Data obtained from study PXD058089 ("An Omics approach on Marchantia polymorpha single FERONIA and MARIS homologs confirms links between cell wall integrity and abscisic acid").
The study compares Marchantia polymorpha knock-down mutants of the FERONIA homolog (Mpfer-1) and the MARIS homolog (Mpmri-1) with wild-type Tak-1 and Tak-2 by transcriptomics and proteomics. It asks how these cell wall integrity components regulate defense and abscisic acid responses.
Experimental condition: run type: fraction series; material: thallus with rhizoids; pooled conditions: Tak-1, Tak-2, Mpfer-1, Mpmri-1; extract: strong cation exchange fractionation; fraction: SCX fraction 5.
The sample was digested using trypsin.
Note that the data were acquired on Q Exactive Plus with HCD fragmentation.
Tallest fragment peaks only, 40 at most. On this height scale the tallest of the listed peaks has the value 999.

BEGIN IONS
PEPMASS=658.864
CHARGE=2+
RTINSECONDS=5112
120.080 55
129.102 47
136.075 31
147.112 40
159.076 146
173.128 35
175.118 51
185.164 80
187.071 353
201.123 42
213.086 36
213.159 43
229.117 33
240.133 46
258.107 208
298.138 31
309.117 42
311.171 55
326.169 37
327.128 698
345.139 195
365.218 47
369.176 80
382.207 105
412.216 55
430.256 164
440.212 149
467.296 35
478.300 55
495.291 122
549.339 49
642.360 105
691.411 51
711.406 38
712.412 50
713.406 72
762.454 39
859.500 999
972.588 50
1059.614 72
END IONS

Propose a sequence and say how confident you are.
1. DAASIPAAAALFAK [confident, 99%]

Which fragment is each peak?
120.080	immonium F
129.102	y1-H2O
147.112	y1
159.076	a2
187.071	b2
201.123	y2-NH3
240.133	internal PAA
258.107	b3
311.171	internal PAAA
327.128	b4-H2O
345.139	b4
365.218	y3
382.207	internal PAAAA
430.256	y9²⁺
440.212	b5-H2O
478.300	y4
495.291	internal PAAAAL
549.339	y5
691.411	y7
762.454	y8
859.500	y9
972.588	y10
1059.614	y11